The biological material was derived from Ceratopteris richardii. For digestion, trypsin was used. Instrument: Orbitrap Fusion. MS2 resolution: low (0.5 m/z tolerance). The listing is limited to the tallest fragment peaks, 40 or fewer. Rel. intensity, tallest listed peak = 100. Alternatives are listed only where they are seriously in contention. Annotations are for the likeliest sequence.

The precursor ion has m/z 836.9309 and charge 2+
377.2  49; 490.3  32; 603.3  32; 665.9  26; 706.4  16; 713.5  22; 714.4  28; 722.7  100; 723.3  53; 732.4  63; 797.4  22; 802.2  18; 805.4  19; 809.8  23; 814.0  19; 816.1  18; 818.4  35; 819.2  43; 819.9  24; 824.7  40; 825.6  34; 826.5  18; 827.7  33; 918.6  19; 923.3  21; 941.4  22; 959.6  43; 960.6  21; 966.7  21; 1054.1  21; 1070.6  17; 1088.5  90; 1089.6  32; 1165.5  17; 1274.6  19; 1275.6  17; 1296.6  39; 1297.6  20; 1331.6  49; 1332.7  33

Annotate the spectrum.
{"377.2": "y3", "490.3": "y4", "603.3": "y5", "732.4": "y6", "959.6": "y8", "1088.5": "y9", "1274.6": "y10", "1331.6": "y11", "723.3": "y12 2+", "941.4": "b8", "1070.6": "b9", "1296.6": "b11", "714.4": "b6 or y6-H2O", "827.7": "parent-H2O 2+", "960.6": "y8 iso1", "1089.6": "y9 iso1", "1275.6": "y10 iso1", "1297.6": "b11 iso1", "1332.7": "y11 iso1"}

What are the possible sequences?
- EVIGWENIELISDR | high